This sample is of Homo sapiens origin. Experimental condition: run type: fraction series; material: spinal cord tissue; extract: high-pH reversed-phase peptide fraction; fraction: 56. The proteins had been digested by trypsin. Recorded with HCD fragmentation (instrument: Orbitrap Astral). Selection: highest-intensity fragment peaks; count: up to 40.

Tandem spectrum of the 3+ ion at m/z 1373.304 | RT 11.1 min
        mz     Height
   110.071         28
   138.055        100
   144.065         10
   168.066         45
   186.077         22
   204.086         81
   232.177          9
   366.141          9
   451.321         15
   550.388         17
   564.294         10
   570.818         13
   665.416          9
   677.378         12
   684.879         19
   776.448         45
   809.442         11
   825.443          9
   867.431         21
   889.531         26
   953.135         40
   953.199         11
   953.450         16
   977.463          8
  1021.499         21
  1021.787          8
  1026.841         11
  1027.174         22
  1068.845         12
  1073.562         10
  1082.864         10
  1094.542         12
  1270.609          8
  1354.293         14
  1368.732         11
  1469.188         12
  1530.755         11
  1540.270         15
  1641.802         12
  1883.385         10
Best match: (tmtpro)-DGSIVIHNLDYSDNGTFTC(cam)DVK(tmtpro), glycosylated (about 1038 Da of glycan, composition uncertain), taking the precursor as the M+1 isotope peak 90%
Fragment assignments: 138.055 [ox HexNAc fragment]; 204.086 [ox HexNAc]; 168.066 [ox HexNAc-2H2O]; 776.448 [b5]; 110.071 [imm. H]; 889.531 [b6]; 186.077 [ox HexNAc-H2O]; 1027.174 [Y0(3+) M+1]; 867.431 [b13(2+)]; 684.879 [b10(2+)]; 550.388 [y2]; 451.321 [y1]; 570.818 [b8(2+)]; 1094.542 [Y1(3+)]; 677.378 [b4]; 1026.841 [Y0(3+)]; 1368.732 [b10]; 144.065 [ox HexNAc fragment]; 564.294 [b3]; 1073.562 [y6]; 366.141 [ox HexHexNAc]; 665.416 [y3]; 825.443 [y4]